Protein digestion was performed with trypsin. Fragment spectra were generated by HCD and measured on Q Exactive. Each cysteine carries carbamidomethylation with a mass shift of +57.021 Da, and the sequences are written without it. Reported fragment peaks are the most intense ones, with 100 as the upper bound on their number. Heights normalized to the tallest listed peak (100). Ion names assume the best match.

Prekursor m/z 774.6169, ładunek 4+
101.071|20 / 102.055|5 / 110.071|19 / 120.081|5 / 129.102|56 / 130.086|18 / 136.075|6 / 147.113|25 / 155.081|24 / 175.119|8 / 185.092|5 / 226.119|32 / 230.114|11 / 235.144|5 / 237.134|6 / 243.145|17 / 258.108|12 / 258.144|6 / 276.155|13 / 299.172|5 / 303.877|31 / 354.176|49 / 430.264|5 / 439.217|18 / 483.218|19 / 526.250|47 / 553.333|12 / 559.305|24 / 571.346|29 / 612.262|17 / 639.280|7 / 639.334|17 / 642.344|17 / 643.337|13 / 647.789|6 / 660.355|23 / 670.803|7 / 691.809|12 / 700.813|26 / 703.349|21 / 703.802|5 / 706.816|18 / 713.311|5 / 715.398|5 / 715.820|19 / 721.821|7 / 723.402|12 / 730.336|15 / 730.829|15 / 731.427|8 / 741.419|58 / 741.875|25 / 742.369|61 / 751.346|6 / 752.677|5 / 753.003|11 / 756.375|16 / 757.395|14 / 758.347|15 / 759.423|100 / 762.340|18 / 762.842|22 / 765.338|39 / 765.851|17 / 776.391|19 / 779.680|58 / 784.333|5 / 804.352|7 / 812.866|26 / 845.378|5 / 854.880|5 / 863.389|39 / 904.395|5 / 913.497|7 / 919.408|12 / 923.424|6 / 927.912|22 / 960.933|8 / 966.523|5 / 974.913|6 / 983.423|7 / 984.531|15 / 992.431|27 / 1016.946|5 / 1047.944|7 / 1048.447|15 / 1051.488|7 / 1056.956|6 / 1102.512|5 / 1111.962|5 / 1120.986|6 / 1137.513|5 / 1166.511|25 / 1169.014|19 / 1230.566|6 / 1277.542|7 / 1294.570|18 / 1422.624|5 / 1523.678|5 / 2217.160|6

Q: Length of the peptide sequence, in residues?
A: Peptide length = 27 residues.

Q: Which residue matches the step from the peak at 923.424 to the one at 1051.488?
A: Difference 128.064, in line with glutamine (Q) (residue mass 128.059).

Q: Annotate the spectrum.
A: y1 = 147.11; y2 = 276.16; y3 = 439.22; y4 = 526.25; y5 = 639.33; y6 = 776.39; y7 = 923.42; y8 = 1051.49; y9 = 1166.51; y10 = 1294.57; y10++ = 647.79; y11 = 1422.62; y12 = 1523.68; y12++ = 762.34; y13++ = 812.87; y14++ = 863.39; y15++ = 927.91; y16++ = 992.43; y20++ = 1169.01; y20+++ = 779.68; b4 = 430.26; b5 = 559.31; b6 = 660.36; b7 = 759.42; b9 = 913.50; b10 = 984.53; y1-H2O = 129.10; y1-NH3 = 130.09; y2-H2O = 258.14; y9-CH4SO = 1102.51; y10-CH4SO = 1230.57; y10-NH3 = 1277.54; y10-NH3++ = 639.28; y13-NH3++ = 804.35; y14-NH3++ = 854.88; y16-H2O++ = 983.42; y17-NH3++ = 1047.94; b3-H2O = 299.17; b6-H2O = 642.34; b7-H2O = 741.42; b10-H2O = 966.52; a7 = 731.43; int. PG = 155.08; int. PGA = 226.12; int. TQ = 230.11; int. QE = 258.11; int. PGAQ = 354.18; int. PGAQE = 483.22; int. PGAQEE = 612.26; immonium Q = 101.07; immonium E = 102.06; immonium H = 110.07; immonium Y = 136.08; y12++ M+1 = 762.84; y17-NH3++ M+1 = 1048.45

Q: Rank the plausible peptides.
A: STKLETVPGAQEETTTQQDQM(ox)HLSYEK
How sure: confident, 99%

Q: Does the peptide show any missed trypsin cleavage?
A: Missed cleavages: 1; C-terminal to K3.

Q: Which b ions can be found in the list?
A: b4, b5, b6, b7, b9 and b10.

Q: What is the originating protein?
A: Titin (TTN, Q8WZ42), residues 574 to 600.

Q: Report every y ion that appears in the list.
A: y1, y2, y3, y4, y5, y6, y7, y8, y9, y10, y11, y12, y13, y14, y15, y16 and y20.